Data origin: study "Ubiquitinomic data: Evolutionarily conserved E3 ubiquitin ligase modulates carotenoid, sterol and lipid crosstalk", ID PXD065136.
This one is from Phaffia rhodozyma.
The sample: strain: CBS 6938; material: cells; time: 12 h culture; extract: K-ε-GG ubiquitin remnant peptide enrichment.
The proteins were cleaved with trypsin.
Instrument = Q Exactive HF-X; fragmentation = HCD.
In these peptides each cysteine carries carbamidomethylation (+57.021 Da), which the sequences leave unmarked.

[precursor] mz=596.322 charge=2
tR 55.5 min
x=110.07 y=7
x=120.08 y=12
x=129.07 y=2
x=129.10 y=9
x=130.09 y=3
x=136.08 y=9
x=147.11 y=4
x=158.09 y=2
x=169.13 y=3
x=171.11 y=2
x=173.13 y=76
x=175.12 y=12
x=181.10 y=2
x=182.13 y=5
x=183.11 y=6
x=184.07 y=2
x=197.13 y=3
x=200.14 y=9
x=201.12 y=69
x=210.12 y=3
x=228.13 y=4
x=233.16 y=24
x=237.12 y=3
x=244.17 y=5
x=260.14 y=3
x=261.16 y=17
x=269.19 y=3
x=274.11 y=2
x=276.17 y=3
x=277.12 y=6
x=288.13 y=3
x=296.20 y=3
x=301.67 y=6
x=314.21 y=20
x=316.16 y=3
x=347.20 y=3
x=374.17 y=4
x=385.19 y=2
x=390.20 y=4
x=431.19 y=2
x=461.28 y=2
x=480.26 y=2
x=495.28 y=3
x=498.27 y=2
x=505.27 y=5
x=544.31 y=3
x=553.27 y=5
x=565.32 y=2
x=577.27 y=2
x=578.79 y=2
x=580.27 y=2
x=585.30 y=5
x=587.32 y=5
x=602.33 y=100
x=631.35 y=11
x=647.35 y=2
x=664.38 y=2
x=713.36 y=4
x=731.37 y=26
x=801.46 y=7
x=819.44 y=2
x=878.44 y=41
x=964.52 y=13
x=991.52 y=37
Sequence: TVLFEPGTATR
How sure: 99%
Molecular formula: C53H86N14O17
Share of listed intensity explained: 76%
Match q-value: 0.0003
Protein match: Ribosomal protein S21 (A0A0F7SNP2)
Taxon: Phaffia rhodozyma
Stretches of unproven order: T1-V2, G7-T8
What each peak is: 175.12: y1, 276.17: y2, 347.20: y3, 505.27: y5, 602.33: y6, 301.67: y6++, 731.37: y7, 878.44: y8, 991.52: y9, 201.12: b2, 314.21: b3, 461.28: b4, 158.09: y1-NH3, 585.30: y6-NH3, 713.36: y7-H2O, 183.11: b2-H2O, 296.20: b3-H2O, 173.13: a2, 233.16: LF-CO internal, 261.16: LF internal, 277.12: FE internal, 374.17: FEP internal, 390.20: LFE internal, 431.19: FEPG internal, 120.08: F immonium